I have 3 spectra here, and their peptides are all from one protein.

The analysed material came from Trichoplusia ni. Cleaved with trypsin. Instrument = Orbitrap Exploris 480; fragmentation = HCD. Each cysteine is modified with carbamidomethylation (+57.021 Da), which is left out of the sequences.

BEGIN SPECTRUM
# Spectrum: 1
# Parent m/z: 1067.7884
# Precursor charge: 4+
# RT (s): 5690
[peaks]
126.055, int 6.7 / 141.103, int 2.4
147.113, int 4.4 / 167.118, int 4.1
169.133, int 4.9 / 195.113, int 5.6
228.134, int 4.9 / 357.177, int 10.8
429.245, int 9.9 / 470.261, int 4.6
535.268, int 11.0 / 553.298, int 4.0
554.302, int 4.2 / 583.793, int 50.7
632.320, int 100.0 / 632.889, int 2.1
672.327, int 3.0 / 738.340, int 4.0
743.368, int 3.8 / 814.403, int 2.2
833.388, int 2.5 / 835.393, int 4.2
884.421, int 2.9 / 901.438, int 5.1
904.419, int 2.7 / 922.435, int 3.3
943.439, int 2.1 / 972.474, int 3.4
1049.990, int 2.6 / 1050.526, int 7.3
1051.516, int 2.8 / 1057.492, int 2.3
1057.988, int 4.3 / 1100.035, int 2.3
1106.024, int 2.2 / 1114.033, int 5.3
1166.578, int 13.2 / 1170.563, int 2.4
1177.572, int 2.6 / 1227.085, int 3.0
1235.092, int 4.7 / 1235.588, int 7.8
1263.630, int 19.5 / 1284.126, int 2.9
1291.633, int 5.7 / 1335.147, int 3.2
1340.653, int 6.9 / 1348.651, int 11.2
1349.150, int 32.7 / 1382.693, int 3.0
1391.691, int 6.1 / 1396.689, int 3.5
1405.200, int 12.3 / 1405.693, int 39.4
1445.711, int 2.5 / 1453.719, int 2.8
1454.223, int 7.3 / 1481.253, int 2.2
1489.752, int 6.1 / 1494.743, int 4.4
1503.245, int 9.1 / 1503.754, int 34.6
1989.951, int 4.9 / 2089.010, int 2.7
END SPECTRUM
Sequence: LNELLETSNFQNRDLSDVHQDLNIPVPPPASAANEPNAK (0.99)
Interpreted peaks: y1 = 147.11, internal PP-CO = 167.12, internal PP = 195.11, b2 = 228.13, b3 = 357.18, y4 = 429.25, b4 = 470.26, y11++ = 535.27, y12++ = 583.79, y13++ = 632.32, y6 = 672.33, y7 = 743.37, y8 = 814.40, y9 = 901.44, y10 = 972.47, y11-H2O = 1051.52, y12 = 1166.58, b20++ = 1177.57, b21++ = 1235.09, b21++ iso1 = 1235.59, y13 = 1263.63, b22++ = 1291.63, b23++ = 1348.65, b23++ iso1 = 1349.15, b24-NH3++ = 1396.69, b24++ = 1405.20, b24++ iso1 = 1405.69, b25++ = 1453.72, b25++ iso1 = 1454.22, y28-H2O++ = 1481.25, b26-NH3++ = 1494.74, b26++ = 1503.25, b17 = 1989.95, b18 = 2089.01

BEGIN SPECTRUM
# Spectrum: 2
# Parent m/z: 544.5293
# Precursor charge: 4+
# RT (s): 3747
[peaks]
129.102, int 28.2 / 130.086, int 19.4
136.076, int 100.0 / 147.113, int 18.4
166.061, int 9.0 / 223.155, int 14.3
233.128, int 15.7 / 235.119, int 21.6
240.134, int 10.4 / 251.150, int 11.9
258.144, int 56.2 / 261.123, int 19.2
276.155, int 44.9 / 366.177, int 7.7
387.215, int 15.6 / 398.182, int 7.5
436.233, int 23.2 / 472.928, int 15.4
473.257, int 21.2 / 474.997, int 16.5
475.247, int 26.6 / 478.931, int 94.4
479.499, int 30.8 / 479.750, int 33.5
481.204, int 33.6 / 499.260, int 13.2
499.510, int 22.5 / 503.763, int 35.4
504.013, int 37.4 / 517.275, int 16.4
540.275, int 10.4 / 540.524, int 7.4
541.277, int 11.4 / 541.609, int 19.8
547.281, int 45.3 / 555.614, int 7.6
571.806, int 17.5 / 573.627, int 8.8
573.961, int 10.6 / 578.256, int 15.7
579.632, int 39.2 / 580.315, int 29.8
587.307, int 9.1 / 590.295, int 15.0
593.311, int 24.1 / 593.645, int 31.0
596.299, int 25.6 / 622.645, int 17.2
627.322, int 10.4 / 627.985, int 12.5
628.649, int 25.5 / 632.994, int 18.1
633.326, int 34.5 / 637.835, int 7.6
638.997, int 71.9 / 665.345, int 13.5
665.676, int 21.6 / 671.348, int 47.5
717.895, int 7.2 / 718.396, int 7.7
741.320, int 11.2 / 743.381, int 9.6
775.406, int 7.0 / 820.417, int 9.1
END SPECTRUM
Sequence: YPHIDDYRRAVRELDEK (0.99)
Interpreted peaks: y1-H2O = 129.10, y1-NH3 = 130.09, imm(Y) = 136.08, y1 = 147.11, internal HI-CO = 223.16, a2 = 233.13, internal PH = 235.12, internal HI = 251.15, y2-H2O = 258.14, b2 = 261.12, y2 = 276.16, internal HID = 366.18, b3 = 398.18, y7-NH3++ = 436.23, y11+++ = 478.93, y15++++ = 479.50, y15++++ iso1 = 479.75, internal HIDD = 481.20, y16++++ = 503.76, y16++++ iso1 = 504.01, y12+++ = 517.28, precursor-NH3++++ = 540.28, precursor-NH3++++ iso1 = 540.52, y13+++ = 555.61, internal PHIDD = 578.26, y14+++ = 593.31, y14+++ iso1 = 593.65, y15+++ = 639.00, y16+++ = 671.35, y11++ = 717.90, y11++ iso1 = 718.40, b6 = 741.32, y12++ = 775.41

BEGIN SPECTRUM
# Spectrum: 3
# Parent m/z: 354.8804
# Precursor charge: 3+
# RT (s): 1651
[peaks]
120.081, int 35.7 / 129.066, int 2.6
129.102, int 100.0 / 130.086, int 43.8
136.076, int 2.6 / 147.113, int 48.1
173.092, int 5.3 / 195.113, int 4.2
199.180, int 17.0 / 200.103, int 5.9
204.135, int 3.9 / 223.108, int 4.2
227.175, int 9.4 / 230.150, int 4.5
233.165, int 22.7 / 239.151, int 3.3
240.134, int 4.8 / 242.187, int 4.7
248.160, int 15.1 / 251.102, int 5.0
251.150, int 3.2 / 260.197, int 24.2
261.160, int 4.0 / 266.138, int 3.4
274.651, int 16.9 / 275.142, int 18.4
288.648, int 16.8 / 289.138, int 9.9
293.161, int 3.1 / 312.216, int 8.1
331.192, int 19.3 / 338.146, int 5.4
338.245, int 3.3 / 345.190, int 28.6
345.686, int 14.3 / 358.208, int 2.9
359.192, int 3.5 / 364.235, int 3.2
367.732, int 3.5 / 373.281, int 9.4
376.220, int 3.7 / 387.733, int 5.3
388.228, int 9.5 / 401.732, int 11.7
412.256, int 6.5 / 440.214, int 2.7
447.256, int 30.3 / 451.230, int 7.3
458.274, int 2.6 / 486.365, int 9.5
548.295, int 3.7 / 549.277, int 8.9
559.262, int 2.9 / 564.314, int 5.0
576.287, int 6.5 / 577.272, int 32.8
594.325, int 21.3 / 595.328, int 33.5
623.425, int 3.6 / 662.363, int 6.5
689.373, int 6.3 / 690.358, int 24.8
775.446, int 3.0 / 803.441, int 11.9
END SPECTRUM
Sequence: (pyro)-QKAEHLIIK (0.99)
Interpreted peaks: y1-H2O = 129.10, y1-NH3 = 130.09, y1 = 147.11, b2-NH3 = 223.11, b2 = 240.13, y2-H2O = 242.19, y2 = 260.20, b5++ = 289.14, b3-H2O = 293.16, y5++ = 312.22, internal AEH = 338.15, b6++ = 345.69, internal HLI = 364.24, y6-H2O++ = 367.73, y3 = 373.28, y7++ = 412.26, b4 = 440.21, internal AEHL = 451.23, y4 = 486.37, a5 = 549.28, b5-H2O = 559.26, b5 = 577.27, y5 = 623.43, a6 = 662.36, b6 = 690.36, a7 = 775.45, b7 = 803.44

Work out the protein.
Proteasome activator complex subunit 3 isoform X1 (LOC113498463, A0A7E5W0X8).

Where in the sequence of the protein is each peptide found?
QKAEHLIIK (23-31), LNELLETSNFQNRDLSDVHQDLNIPVPPPASAANEPNAK (40-78), YPHIDDYRRAVRELDEK (193-209).

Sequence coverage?
65 out of 251 residues (26%).